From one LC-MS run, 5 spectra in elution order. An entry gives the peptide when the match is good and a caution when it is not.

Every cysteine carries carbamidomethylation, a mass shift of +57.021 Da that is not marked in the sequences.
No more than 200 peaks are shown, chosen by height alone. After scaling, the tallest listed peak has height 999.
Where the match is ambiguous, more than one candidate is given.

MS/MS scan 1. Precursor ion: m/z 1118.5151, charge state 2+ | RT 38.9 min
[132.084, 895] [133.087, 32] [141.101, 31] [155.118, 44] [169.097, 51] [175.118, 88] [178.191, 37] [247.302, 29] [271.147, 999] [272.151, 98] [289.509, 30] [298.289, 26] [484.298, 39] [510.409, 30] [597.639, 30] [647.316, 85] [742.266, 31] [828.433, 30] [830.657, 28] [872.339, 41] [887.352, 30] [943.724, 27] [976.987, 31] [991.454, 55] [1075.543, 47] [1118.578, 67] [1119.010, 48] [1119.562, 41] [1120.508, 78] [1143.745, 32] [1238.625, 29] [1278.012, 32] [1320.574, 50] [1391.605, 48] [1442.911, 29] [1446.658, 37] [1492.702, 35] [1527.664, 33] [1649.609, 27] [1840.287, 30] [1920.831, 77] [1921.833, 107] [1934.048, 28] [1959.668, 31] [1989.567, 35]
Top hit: [Dimethyl]-MK[Dimethyl]PAMETAAEENTEQSQER
ID confidence: 40%
Competing matches: something else 60%
Fragment ions:
175.118 → y1
647.316 → y5
991.454 → y8
1120.508 → y9
1320.574 → y11
1391.605 → y12
1920.831 → y17
484.298 → b4
132.084 → a1
141.101 → internal PA-CO
169.097 → internal PA
133.087 → a1 isotope
1921.833 → y17 isotope

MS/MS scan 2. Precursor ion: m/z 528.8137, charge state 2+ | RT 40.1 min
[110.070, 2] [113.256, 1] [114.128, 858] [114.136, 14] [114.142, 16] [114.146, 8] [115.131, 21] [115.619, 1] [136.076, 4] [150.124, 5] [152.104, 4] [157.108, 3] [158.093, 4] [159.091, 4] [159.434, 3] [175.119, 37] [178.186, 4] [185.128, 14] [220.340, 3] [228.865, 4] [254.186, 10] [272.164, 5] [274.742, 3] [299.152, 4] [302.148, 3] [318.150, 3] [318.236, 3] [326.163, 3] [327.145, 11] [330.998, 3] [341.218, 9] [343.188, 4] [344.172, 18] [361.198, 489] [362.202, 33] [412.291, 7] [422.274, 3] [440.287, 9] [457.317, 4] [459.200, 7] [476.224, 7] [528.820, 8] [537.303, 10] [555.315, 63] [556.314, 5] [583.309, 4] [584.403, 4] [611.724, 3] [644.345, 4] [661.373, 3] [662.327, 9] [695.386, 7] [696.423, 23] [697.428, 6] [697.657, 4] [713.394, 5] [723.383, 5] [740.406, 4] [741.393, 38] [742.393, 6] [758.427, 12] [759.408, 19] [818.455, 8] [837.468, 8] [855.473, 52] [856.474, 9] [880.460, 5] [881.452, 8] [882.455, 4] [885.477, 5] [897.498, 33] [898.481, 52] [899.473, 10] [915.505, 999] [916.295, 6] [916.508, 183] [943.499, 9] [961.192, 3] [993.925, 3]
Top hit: [Dimethyl]-IPK[Dimethyl]SVDWR
ID confidence: 40%
Competing matches: something else 60%
Fragment ions:
175.119 → y1
361.198 → y2
476.224 → y3
662.327 → y5
818.455 → y6
915.505 → y7
696.423 → b6
157.108 → y1-H2O
158.093 → y1-NH3
343.188 → y2-H2O
344.172 → y2-NH3
459.200 → y3-NH3
897.498 → y7-H2O
898.481 → y7-NH3
114.128 → a1
254.186 → internal PK[Dimethyl]
341.218 → internal PK[Dimethyl]S
440.287 → internal PK[Dimethyl]SV
555.315 → internal PK[Dimethyl]SVD
741.393 → internal PK[Dimethyl]SVDW
159.091 → immonium W
362.202 → y2 isotope
556.314 → internal PK[Dimethyl]SVD isotope
697.428 → b6 isotope
742.393 → internal PK[Dimethyl]SVDW isotope
916.508 → y7 isotope

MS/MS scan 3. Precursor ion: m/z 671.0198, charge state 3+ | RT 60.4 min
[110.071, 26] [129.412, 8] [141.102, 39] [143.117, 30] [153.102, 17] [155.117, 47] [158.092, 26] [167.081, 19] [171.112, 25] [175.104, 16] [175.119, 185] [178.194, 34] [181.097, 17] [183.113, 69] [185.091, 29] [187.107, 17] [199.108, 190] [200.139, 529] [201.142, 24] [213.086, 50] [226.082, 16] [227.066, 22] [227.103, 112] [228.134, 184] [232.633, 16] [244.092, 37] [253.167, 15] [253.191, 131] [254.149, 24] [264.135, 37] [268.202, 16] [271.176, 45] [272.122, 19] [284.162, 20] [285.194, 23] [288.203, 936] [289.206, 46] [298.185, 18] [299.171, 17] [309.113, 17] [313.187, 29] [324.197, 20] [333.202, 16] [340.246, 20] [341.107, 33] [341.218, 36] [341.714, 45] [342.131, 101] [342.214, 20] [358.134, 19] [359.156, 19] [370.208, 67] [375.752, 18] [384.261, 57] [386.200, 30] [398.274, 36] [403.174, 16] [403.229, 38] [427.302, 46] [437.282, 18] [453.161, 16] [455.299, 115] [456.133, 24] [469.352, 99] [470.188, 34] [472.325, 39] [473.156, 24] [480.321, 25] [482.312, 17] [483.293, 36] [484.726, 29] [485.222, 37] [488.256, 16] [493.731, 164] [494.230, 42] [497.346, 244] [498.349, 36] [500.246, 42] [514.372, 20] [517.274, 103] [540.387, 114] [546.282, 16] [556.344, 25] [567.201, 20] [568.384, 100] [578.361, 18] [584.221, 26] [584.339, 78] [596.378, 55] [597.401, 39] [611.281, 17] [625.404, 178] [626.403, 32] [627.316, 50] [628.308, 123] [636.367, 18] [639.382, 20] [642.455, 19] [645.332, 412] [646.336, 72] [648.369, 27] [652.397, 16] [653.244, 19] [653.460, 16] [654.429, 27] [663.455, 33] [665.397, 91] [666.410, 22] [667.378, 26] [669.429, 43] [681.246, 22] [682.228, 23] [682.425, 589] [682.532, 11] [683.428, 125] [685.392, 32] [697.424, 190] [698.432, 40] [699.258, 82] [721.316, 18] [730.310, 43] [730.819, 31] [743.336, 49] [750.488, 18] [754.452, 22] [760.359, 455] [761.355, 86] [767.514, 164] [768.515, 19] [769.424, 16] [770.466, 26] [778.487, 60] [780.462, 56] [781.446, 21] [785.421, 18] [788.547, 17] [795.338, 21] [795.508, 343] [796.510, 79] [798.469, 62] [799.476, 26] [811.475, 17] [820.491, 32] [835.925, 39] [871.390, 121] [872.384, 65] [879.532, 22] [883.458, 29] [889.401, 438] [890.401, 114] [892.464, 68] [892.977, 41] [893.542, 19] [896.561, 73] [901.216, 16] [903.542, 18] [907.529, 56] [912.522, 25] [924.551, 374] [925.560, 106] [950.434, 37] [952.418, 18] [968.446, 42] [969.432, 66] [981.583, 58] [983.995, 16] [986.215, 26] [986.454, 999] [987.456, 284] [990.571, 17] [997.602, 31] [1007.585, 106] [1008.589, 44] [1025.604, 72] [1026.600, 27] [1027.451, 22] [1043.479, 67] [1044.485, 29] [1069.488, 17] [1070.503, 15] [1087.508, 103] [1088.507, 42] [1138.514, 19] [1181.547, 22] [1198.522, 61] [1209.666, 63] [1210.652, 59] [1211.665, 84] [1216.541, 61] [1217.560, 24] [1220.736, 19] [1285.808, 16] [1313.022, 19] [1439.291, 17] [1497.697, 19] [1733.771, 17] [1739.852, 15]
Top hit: NILK[Dimethyl]QGIETPEDQNDLR
ID confidence: 90%
Competing matches: none found
Fragment ions:
175.119 → y1
288.203 → y2
403.229 → y3
517.274 → y4
645.332 → y5
760.359 → y6
889.401 → y7
986.454 → y8
493.731 → y8^2
1087.508 → y9
1216.541 → y10
835.925 → y14^2
892.464 → y15^2
228.134 → b2
341.218 → b3
497.346 → b4
625.404 → b5
682.425 → b6
341.714 → b6^2
795.508 → b7
924.551 → b8
1025.604 → b9
158.092 → y1-NH3
271.176 → y2-NH3
386.200 → y3-NH3
500.246 → y4-NH3
627.316 → y5-H2O
628.308 → y5-NH3
743.336 → y6-NH3
871.390 → y7-H2O
968.446 → y8-H2O
969.432 → y8-NH3
484.726 → y8-H2O^2
485.222 → y8-NH3^2
1069.488 → y9-H2O
883.458 → y15-H2O^2
480.321 → b4-NH3
665.397 → b6-NH3
333.202 → b6-NH3^2
778.487 → b7-NH3
907.529 → b8-NH3
1007.585 → b9-H2O
200.139 → a2
469.352 → a4
654.429 → a6
767.514 → a7
896.561 → a8
997.602 → a9
143.117 → internal GI-CO
171.112 → internal GI
181.097 → internal TP-H2O
199.108 → internal TP
227.103 → internal PE
244.092 → internal DQ
285.194 → internal K[Dimethyl]Q
299.171 → internal QGI
342.131 → internal PED
342.214 → internal K[Dimethyl]QG
358.134 → internal DQN
398.274 → internal LK[Dimethyl]Q
455.299 → internal LK[Dimethyl]QG
470.188 → internal PEDQ
699.258 → internal PEDQND
201.142 → a2 isotope
289.206 → y2 isotope
494.230 → y8^2 isotope
498.349 → b4 isotope
626.403 → b5 isotope
646.336 → y5 isotope
683.428 → b6 isotope
768.515 → a7 isotope
796.510 → b7 isotope
890.401 → y7 isotope
925.560 → b8 isotope
987.456 → y8 isotope
1008.589 → b9-H2O isotope
1026.600 → b9 isotope
1088.507 → y9 isotope

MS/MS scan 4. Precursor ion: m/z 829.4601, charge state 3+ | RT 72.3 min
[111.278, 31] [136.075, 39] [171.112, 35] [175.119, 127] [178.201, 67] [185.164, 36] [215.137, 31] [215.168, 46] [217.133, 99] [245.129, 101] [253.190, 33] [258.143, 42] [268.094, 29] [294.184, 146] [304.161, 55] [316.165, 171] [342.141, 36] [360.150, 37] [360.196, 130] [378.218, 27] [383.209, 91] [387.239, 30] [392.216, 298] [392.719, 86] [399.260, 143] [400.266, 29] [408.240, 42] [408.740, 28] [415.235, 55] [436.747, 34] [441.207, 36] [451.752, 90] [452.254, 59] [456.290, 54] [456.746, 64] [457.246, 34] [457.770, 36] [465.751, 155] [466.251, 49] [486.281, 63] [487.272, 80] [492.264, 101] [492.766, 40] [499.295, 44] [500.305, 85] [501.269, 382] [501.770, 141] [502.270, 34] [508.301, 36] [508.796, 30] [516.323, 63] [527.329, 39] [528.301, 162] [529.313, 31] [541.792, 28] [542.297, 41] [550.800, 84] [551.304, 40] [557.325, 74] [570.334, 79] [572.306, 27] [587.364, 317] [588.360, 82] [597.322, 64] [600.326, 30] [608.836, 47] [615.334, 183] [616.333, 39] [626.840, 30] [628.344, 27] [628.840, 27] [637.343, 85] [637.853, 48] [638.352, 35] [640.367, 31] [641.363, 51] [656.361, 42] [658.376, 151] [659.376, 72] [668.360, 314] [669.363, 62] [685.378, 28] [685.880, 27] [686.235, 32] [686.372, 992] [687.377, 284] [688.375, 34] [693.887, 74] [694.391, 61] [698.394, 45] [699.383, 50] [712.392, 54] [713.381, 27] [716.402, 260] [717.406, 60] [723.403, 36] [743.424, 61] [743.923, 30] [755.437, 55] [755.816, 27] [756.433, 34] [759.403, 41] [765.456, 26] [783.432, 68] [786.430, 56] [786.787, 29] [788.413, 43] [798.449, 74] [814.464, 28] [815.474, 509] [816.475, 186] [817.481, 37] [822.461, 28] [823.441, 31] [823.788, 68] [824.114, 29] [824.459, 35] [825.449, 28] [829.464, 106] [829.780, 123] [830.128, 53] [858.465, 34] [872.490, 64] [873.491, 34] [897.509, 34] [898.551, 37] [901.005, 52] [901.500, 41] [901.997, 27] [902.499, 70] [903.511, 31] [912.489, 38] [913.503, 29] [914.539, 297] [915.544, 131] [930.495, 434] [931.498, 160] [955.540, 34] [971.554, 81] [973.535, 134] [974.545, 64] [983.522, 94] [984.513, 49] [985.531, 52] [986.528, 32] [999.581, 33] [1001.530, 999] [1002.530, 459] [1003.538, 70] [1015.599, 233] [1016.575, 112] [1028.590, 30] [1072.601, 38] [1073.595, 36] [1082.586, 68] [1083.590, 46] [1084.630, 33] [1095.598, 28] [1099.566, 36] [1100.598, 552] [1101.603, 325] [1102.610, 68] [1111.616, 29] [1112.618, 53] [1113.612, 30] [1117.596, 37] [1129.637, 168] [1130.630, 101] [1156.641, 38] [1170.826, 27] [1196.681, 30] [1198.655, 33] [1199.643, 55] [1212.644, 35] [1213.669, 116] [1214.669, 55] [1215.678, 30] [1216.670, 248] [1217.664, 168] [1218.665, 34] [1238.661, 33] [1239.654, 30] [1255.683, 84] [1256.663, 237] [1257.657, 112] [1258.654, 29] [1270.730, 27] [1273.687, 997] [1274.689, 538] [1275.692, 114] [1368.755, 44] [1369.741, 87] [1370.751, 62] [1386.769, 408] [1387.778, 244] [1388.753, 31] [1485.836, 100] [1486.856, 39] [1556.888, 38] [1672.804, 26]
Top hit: ELK[Dimethyl]ESAPFAVIGSNTVVEAK[Dimethyl]GQR
ID confidence: 85%
Competing matches: something else 15%
Fragment ions:
175.119 → y1
360.196 → y3
516.323 → y4
587.364 → y5
294.184 → y5^2
716.402 → y6
815.474 → y7
408.240 → y7^2
914.539 → y8
457.770 → y8^2
1015.599 → y9
508.301 → y9^2
1129.637 → y10
1216.670 → y11
608.836 → y11^2
1273.687 → y12
637.343 → y12^2
1386.769 → y13
693.887 → y13^2
1485.836 → y14
743.424 → y14^2
1556.888 → y15
901.005 → y17^2
399.260 → b3
528.301 → b4
615.334 → b5
686.372 → b6
783.432 → b7
392.216 → b7^2
930.495 → b8
465.751 → b8^2
1001.530 → b9
501.269 → b9^2
1100.598 → b10
550.800 → b10^2
1213.669 → b11
1156.641 → b22^2
499.295 → y4-NH3
570.334 → y5-NH3
698.394 → y6-H2O
699.383 → y6-NH3
798.449 → y7-NH3
897.509 → y8-NH3
1111.616 → y10-H2O
1112.618 → y10-NH3
1198.655 → y11-H2O
1199.643 → y11-NH3
600.326 → y11-NH3^2
1255.683 → y12-H2O
1256.663 → y12-NH3
628.344 → y12-H2O^2
1368.755 → y13-H2O
1369.741 → y13-NH3
685.378 → y13-NH3^2
597.322 → b5-H2O
668.360 → b6-H2O
383.209 → b7-H2O^2
912.489 → b8-H2O
456.746 → b8-H2O^2
983.522 → b9-H2O
984.513 → b9-NH3
492.264 → b9-H2O^2
1082.586 → b10-H2O
541.792 → b10-H2O^2
542.297 → b10-NH3^2
215.137 → a2
500.305 → a4
658.376 → a6
902.499 → a8
973.535 → a9
1072.601 → a10
823.788 → precursor-NH3^3
171.112 → internal AV
217.133 → internal PF-CO
245.129 → internal PF
258.143 → internal IGS
316.165 → internal APF
360.150 → internal GSNT
415.235 → internal PFAV
392.719 → b7^2 isotope
400.266 → b3 isotope
408.740 → y7^2 isotope
457.246 → b8-H2O^2 isotope
466.251 → b8^2 isotope
492.766 → b9-H2O^2 isotope
501.770 → b9^2 isotope
502.270 → b9^2 2nd isotope
551.304 → b10^2 isotope
616.333 → b5 isotope
628.840 → y12-H2O^2 isotope
659.376 → a6 isotope
669.363 → b6-H2O isotope
685.880 → y13-NH3^2 isotope
687.377 → b6 isotope
688.375 → b6 2nd isotope
694.391 → y13^2 isotope
717.406 → y6 isotope
743.923 → y14^2 isotope
816.475 → y7 isotope
817.481 → y7 2nd isotope
901.500 → y17^2 isotope
901.997 → y17^2 2nd isotope
915.544 → y8 isotope
931.498 → b8 isotope
974.545 → a9 isotope
1002.530 → b9 isotope
1003.538 → b9 2nd isotope
1083.590 → b10-H2O isotope
1101.603 → b10 isotope
1102.610 → b10 2nd isotope
1113.612 → y10-NH3 isotope
1214.669 → b11 isotope
1215.678 → b11 2nd isotope
1217.664 → y11 isotope
1218.665 → y11 2nd isotope
1257.657 → y12-NH3 isotope
1258.654 → y12-NH3 2nd isotope
1274.689 → y12 isotope
1275.692 → y12 2nd isotope
1370.751 → y13-NH3 isotope
1387.778 → y13 isotope

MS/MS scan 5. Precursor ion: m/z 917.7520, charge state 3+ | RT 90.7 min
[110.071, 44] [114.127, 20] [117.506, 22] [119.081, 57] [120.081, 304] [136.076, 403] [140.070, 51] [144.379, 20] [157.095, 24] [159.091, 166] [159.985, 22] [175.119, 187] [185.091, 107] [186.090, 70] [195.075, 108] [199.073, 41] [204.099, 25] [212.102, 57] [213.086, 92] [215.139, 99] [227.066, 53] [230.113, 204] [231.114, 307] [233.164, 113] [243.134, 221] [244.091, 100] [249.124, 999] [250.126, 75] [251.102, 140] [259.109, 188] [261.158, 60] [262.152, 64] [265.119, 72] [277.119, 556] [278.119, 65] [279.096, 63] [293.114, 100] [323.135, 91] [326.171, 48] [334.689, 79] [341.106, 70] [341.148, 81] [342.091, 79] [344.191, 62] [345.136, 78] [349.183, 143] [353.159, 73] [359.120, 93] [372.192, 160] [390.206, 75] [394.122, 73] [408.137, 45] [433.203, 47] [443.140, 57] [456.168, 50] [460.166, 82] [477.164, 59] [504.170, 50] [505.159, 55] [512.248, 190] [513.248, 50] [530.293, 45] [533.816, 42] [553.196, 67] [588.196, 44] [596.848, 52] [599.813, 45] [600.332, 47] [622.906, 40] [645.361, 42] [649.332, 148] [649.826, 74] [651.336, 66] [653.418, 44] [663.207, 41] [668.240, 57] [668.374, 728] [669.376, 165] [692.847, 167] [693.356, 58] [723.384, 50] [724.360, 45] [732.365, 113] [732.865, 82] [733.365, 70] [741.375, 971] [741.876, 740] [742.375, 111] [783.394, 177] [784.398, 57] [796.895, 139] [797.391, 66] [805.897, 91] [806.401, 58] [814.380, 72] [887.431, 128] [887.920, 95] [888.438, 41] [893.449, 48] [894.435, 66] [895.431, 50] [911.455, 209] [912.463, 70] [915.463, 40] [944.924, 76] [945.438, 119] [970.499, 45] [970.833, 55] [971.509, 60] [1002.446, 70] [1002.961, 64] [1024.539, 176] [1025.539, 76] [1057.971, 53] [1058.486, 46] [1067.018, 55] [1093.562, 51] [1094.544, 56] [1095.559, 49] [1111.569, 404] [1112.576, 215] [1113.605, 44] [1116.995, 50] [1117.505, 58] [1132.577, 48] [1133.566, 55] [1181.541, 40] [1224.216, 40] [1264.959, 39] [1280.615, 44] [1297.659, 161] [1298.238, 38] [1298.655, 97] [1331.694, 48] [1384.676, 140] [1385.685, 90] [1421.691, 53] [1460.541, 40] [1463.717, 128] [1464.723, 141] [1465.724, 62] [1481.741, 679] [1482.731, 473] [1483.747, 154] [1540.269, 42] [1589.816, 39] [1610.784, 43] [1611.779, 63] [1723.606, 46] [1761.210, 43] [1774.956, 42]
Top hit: EFLETQDDYEPSWSLQDK[Dimethyl]YSSR
ID confidence: 90%
Competing matches: none found
Fragment ions:
175.119 → y1
262.152 → y2
349.183 → y3
512.248 → y4
668.374 → y5
334.689 → y5^2
783.394 → y6
911.455 → y7
1024.539 → y8
1111.569 → y9
1297.659 → y10
649.332 → y10^2
1384.676 → y11
692.847 → y11^2
1481.741 → y12
741.375 → y12^2
1610.784 → y13
805.897 → y13^2
887.431 → y14^2
944.924 → y15^2
1002.446 → y16^2
1116.995 → y18^2
1181.541 → y19^2
277.119 → b2
390.206 → b3
651.336 → y5-NH3
326.171 → y5-NH3^2
893.449 → y7-H2O
894.435 → y7-NH3
1093.562 → y9-H2O
1094.544 → y9-NH3
1280.615 → y10-NH3
1463.717 → y12-H2O
1464.723 → y12-NH3
732.365 → y12-H2O^2
796.895 → y13-H2O^2
1057.971 → y17-NH3^2
259.109 → b2-H2O
372.192 → b3-H2O
249.124 → a2
185.091 → internal PS
212.102 → internal TQ-H2O
215.139 → internal LE-CO
230.113 → internal TQ
233.164 → internal FL-CO
243.134 → internal LE
244.091 → internal QD
251.102 → internal YS
261.158 → internal FL
265.119 → internal YE-CO
279.096 → internal DY
293.114 → internal YE
359.120 → internal QDD
394.122 → internal DDY
460.166 → internal TQDD
120.081 → immonium F
136.076 → immonium Y
159.091 → immonium W
250.126 → a2 isotope
278.119 → b2 isotope
513.248 → y4 isotope
669.376 → y5 isotope
732.865 → y12-H2O^2 isotope
733.365 → y12-H2O^2 2nd isotope
741.876 → y12^2 isotope
742.375 → y12^2 2nd isotope
784.398 → y6 isotope
797.391 → y13-H2O^2 isotope
806.401 → y13^2 isotope
895.431 → y7-NH3 isotope
912.463 → y7 isotope
1025.539 → y8 isotope
1112.576 → y9 isotope
1117.505 → y18^2 isotope
1298.655 → y10 isotope
1385.685 → y11 isotope
1465.724 → y12-NH3 isotope
1482.731 → y12 isotope
1483.747 → y12 2nd isotope
1611.779 → y13 isotope

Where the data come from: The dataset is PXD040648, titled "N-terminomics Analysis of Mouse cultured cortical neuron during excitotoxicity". The sample comes from Mus musculus. RIPA lysates, acetone precipitation, reduction/alkylation, light/heavy formaldehyde dimethylation, 1:1 mixing, trypsin digestion, polyglycerol-aldehyde negative selection of N-terminal peptides (TAILS), SDB-RPS desalting, fractionation, LC-MS/MS on LTQ-Orbitrap. Sample details: strain: C57BL/6; material: primary cortical neurons (embryonic, 7 days in vitro); medium: neurobasal medium with B27; extract: N-terminal peptide enrichment (TAILS); fraction: fraction 2. Proteins were cut into peptides with trypsin. Acquired on LTQ Orbitrap with HCD.